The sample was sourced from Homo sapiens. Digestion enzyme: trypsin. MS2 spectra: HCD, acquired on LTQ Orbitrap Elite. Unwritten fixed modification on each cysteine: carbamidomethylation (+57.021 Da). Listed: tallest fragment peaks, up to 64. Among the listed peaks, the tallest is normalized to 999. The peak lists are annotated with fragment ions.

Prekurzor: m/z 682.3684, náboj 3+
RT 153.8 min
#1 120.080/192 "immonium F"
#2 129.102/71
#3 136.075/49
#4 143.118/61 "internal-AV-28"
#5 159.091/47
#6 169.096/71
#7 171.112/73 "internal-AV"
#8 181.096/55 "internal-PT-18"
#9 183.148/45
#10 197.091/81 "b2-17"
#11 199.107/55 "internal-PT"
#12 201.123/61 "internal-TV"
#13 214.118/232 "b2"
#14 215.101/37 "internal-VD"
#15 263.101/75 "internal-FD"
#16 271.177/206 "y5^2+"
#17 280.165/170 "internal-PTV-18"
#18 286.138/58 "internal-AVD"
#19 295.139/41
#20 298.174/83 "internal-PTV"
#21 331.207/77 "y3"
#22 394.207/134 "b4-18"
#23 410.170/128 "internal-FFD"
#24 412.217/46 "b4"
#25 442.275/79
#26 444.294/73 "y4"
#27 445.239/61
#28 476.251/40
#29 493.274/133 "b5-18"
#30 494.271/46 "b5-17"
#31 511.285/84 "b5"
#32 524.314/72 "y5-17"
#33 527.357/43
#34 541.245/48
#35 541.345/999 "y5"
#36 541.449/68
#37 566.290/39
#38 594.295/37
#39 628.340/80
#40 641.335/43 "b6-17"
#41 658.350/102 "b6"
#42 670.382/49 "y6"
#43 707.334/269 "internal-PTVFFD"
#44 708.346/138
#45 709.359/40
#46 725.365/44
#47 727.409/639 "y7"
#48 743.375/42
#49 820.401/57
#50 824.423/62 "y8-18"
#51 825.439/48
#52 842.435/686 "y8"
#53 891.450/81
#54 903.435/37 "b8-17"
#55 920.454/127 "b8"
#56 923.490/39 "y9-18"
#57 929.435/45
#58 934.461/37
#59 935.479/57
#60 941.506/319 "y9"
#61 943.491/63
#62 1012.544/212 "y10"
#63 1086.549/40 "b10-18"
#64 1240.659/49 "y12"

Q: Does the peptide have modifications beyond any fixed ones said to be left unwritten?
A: None to report.

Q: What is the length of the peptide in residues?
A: A total of 19 residues.

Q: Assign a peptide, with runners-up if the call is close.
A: VNPTVFFDIAVDGEPLGRV
Probability: 0.90

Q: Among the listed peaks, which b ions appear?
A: b2, b4, b5, b6 and b8.

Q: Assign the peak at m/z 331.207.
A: Ion: y3. m/z: 331.207. Corresponds to the last 3 residues (GRV), charge 1+.

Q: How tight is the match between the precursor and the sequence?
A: Theory gives m/z 682.3616; the error is then +10.0 ppm.